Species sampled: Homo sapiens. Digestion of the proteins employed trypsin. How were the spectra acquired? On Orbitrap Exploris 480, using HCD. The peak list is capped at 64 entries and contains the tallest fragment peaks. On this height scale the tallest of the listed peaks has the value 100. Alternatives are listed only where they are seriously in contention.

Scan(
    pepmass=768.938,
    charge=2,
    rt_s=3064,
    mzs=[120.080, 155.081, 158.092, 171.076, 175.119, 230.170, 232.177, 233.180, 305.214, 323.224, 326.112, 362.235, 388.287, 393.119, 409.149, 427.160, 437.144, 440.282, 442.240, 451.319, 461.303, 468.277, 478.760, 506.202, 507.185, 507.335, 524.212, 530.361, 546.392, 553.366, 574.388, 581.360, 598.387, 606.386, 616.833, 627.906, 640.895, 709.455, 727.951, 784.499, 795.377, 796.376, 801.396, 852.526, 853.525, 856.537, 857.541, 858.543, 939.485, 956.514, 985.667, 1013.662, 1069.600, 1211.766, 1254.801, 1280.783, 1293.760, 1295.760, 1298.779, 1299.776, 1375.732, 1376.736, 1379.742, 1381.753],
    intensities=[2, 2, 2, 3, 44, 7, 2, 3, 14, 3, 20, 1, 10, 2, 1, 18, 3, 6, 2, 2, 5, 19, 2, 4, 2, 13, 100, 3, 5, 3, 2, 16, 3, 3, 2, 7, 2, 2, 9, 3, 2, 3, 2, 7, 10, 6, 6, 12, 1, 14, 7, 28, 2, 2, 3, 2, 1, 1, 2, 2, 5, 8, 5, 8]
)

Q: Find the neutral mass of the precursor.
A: 1535.861 Da, calculated as (m/z − 1.00728) × 2.

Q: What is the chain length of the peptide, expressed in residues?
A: Residues: 7.

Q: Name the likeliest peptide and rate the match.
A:
1. [TMTpro]-YIK[TMTpro]PTC[Trioxidation]R (prob. 90%)

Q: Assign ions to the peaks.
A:
  158.09 y1-17
  175.12 y1
  305.21 intact tag
  326.11 y2
  409.15 y3-18
  427.16 y3
  440.28 a1
  468.28 b1
  478.76 y5^2+
  506.20 y4-18
  507.19 y4-17
  524.21 y4
  530.36 int K[TMTpro]P
  546.39 int IK[TMTpro]
  553.37 a2
  581.36 b2
  606.39 b5^2+
  939.49 y5-17
  956.51 y5
  985.67 a3
  1013.66 b3
  1069.60 y6
  1211.77 b5

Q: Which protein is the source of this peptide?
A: Carboxypeptidase B2 (CPB2, Q96IY4), residues 400 to 406.

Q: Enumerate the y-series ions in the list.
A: y1, y2, y3, y4, y5 and y6.

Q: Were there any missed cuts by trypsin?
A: No, none.